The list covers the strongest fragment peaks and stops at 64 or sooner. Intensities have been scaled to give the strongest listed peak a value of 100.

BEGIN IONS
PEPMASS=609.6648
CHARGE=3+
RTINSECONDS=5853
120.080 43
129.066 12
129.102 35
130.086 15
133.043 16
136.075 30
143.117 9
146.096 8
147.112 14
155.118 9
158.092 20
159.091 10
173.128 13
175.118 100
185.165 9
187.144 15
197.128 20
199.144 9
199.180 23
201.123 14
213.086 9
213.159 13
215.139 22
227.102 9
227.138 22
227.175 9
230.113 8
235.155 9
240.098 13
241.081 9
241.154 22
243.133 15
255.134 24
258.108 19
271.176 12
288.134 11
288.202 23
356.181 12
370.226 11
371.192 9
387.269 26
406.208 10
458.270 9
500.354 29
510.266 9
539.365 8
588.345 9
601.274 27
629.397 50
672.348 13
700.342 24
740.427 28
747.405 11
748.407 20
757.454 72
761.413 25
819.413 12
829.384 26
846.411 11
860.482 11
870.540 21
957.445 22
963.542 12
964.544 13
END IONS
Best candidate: [Delta:H(2)C(2)]-KGTQC[Carbamidomethyl]VEQIQELVLR
Conf.: 70%
Next best: none in contention
Labelled peaks:
175.118: y1
757.454: y6
629.397: y5
500.354: y4
740.427: y6-NH3
601.274: b5
387.269: y3
829.384: b7
700.342: b6
288.202: y2
215.139: EL-CO internal
957.445: b8
870.540: y7
158.092: y1-NH3
258.108: EQ internal
133.043: immonium C(cam)
243.133: EL internal
240.098: EQ-H2O internal
672.348: a6
213.159: LV internal
271.176: y2-NH3
370.226: y6-H2O^2
155.118: b1
185.165: LV-CO internal
371.192: EQI internal
230.113: TQ internal

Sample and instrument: Species: Homo sapiens. The sample: strain: OCI-AML5; material: cells. Proteolysis: trypsin. MS/MS on Q Exactive HF, fragmentation by HCD.